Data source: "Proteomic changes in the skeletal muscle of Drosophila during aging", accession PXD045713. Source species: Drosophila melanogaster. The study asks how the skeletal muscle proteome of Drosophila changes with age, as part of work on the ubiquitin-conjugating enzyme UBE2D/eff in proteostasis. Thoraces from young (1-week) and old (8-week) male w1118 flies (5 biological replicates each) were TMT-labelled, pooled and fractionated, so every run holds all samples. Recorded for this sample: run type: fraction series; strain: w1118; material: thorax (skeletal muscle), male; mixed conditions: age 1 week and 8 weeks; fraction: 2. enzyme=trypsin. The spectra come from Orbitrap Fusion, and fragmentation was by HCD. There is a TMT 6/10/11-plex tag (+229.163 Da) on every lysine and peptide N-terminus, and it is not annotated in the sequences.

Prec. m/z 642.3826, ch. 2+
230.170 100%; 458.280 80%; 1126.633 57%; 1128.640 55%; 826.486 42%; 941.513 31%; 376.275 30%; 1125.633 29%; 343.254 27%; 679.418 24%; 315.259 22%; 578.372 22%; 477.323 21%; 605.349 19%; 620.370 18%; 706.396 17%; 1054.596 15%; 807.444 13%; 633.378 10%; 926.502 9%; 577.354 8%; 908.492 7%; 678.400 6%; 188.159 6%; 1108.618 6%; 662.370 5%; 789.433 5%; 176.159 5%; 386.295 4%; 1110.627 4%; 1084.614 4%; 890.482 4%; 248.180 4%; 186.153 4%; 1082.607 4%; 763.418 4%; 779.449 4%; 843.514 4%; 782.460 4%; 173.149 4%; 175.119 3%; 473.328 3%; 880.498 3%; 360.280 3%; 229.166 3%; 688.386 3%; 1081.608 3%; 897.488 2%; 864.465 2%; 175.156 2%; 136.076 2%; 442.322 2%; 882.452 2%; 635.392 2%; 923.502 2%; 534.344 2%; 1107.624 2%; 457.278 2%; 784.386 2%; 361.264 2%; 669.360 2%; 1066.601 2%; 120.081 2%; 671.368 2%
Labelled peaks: {"y1": 376.275, "y2": 477.323, "y3": 578.372, "y4": 679.418, "y5": 826.486, "y6": 941.513, "b1": 343.254, "b2": 458.280, "b3": 605.349, "b4": 706.396, "b5": 807.444, "b6": 908.492, "y6-H2O": 923.502, "b4-H2O": 688.386, "b5-H2O": 789.433, "b6-H2O": 890.482, "a1": 315.259, "a3": 577.354, "a4": 678.400, "a5": 779.449, "a6": 880.498, "p-H2O(2+)": 633.378, "Imm-F": 120.081, "tag ion": 230.170}
Best candidate: LDFTTTK, probability 99%
PTMs: only the fixed ones; Molecular formula: C53[13C]8H100N10[15N]2O17; Monoisotopic mass: 1282.7538 Da; Matched intensity: 64%; Source protein: Coatomer subunit alpha (alphaCOP, O77285); Observed mass: 1282.751 Da